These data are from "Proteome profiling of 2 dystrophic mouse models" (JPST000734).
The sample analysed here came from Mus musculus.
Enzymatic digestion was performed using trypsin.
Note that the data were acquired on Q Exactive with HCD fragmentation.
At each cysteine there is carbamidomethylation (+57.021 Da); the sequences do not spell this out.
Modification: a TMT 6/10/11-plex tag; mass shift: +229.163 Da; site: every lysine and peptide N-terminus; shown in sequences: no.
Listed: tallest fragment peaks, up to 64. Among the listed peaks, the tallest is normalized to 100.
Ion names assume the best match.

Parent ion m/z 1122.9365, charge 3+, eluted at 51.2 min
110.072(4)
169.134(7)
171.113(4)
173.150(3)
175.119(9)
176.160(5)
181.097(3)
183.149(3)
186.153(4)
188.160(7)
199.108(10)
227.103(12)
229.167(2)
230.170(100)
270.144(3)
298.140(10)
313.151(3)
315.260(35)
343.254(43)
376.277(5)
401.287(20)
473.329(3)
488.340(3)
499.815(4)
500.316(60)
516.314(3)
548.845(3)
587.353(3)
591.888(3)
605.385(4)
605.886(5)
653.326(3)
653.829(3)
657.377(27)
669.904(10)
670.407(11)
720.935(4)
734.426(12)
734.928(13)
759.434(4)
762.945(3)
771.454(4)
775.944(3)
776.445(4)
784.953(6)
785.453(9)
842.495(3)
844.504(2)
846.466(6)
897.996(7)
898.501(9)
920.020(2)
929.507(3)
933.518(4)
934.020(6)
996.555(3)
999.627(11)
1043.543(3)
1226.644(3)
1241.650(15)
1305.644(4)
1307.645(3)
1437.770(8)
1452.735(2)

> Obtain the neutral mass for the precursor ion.
Computed: 3365.788 Da. Method: (m/z − 1.00728) × 3.

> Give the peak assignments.
171.11 = TP-CO internal; 175.12 = y1; 181.10 = TP-H2O internal; 199.11 = TP internal; 227.10 = PE internal; 230.17 = tag ion; 298.14 = PEA internal; 313.15 = PTN internal; 315.26 = a1; 343.25 = b1; 401.29 = y3; 500.32 = b5(2+); 516.31 = y4; 548.85 = b6(2+); 587.35 = y5; 605.39 = b7(2+); 605.89 = b7(2+) isotope; 653.33 = y12(2+); 653.83 = y12(2+) isotope; 657.38 = PSKD internal; 669.90 = b8(2+); 670.41 = b8(2+) isotope; 734.43 = b9(2+); 734.93 = b9(2+) isotope; 759.43 = y7; 775.94 = b10-H2O(2+); 776.45 = b10-NH3(2+); 784.95 = b10(2+); 785.45 = b10(2+) isotope; 846.47 = y8; 898.00 = b12(2+); 898.50 = b12(2+) isotope; 929.51 = y9-CH4SO; 933.52 = b13(2+); 934.02 = b13(2+) isotope; 999.63 = b5; 1043.54 = y10-CH4SO; 1241.65 = y12-CH4SO; 1305.64 = y12; 1437.77 = y14-CH4SO

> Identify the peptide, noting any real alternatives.
IPSKDPLEETPEAPVPTNM(+15.99)STAADLLR (prob. 99%)

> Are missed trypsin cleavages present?
Uncut after K4; total 1.

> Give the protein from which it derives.
Tensin-2 (Tns2, Q8CGB6), residues 1236 to 1262.

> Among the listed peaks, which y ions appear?
y1, y3, y4, y5, y7, y8 and y12.